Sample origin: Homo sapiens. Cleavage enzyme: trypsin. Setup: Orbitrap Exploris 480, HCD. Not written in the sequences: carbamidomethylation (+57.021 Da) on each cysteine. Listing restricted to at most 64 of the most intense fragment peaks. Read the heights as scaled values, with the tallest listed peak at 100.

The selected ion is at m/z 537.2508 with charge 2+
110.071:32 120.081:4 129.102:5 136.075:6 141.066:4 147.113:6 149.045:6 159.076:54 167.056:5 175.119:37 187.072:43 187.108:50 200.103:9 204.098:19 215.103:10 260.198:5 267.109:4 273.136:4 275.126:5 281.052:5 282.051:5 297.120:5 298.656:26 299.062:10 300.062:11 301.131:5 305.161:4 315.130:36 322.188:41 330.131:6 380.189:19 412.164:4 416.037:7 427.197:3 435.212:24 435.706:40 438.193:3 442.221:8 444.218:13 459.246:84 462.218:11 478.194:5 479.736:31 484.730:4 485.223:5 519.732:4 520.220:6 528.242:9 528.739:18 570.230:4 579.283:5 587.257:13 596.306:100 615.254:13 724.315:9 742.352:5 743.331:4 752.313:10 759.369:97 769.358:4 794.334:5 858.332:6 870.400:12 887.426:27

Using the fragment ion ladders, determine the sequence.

The precursor sits at m/z 537.2508 with charge 2+, so the neutral mass is 1072.487 Da.

y ions: C-terminus first, starting mass water plus a proton (19.018):
y1 175.119: +156.101 = R
y2 322.188: +147.069 = F
y3 459.246: +137.058 = H
y4 596.306: +137.060 = H
y5 759.369: +163.063 = Y
y6 887.426: +128.057 = Q
From the last y ion to the intact peptide (MH+): 186.07 = a gap that could be W, or A + D, or E + G

b ions read from the N-terminal end; the starting point is a proton (1.007):
b? 187.072: +186.065 = a gap that could be W, or A + D, or E + G
b? 315.130: +128.058 = Q
b? 478.194: +163.064 = Y
b? 615.254: +137.060 = H
b? 752.313: +137.059 = H
From the last b ion up to MH+ less water: 303.17 = a gap that could be F + R

Reading, N- to C-terminus: [186.065]QYHHFR (unresolved stretches are given as masses).

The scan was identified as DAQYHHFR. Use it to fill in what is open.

186.065 Da is DA, whose residues add up to 186.064.
Its calculated mass is 1072.484 Da, and the precursor gives 1072.487.

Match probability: 99%
Fragment annotation:
imm. H: 110.071
imm. F: 120.081
imm. Y: 136.075
a2: 159.076
y1: 175.119
b2: 187.072
AQ internal: 200.103
YH-CO internal: 273.136
HH internal: 275.126
b3-H2O: 297.120
y4(2+): 298.656
YH internal: 301.131
y2-NH3: 305.161
b3: 315.130
y2: 322.188
y5(2+): 380.189
y6-NH3(2+): 435.706
y3-NH3: 442.221
y6(2+): 444.218
y3: 459.246
b4: 478.194
y7(2+): 479.736
precursor-H2O(2+): 528.242
precursor-NH3(2+): 528.739
y4-NH3: 579.283
a5: 587.257
y4: 596.306
b5: 615.254
a6: 724.315
b6: 752.313
y5: 759.369
y6-NH3: 870.400
y6: 887.426